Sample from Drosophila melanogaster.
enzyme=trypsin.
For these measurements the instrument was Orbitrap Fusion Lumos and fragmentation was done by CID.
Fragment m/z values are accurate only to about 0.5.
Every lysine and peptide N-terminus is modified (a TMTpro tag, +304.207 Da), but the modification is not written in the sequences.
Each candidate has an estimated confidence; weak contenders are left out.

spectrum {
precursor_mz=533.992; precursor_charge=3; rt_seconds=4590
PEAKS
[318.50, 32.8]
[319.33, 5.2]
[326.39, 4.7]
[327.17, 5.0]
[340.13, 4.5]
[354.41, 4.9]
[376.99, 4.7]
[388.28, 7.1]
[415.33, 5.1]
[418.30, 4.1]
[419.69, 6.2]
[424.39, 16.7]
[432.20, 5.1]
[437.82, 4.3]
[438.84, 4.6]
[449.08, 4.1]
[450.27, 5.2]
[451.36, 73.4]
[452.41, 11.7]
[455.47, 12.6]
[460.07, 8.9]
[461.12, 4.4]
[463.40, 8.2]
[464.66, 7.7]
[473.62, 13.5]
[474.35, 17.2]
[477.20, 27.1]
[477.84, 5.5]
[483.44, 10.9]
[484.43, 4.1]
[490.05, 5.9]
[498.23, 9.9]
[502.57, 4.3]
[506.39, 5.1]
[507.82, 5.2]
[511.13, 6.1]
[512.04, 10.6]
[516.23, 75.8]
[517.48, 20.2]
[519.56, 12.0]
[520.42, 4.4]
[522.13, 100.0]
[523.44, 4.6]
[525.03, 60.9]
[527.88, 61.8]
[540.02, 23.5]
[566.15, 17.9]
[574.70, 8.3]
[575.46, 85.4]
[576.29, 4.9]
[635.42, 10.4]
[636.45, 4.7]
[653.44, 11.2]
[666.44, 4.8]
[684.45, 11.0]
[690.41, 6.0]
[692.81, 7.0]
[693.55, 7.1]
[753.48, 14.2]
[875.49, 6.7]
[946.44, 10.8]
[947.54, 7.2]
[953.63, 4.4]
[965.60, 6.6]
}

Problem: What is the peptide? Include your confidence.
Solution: ITFSPDLAK [0.99]

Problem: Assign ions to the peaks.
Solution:
ion	m/z
y1	451.36
y2	522.13
y3	635.42
y3^2	318.50
y5^2	424.39
b1	418.30
b2	519.56
b3	666.44
b4	753.48
b6	965.60
b6^2	483.44
b7^2	540.02
b8^2	575.46
b6-H2O^2	474.35
prec-H2O^3	527.88
y1+i	452.41
b2+i	520.42
y3+i	636.45

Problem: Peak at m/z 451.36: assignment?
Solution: The ion at m/z 451.36 is y1, corresponding to the last residue (K), charge 1+.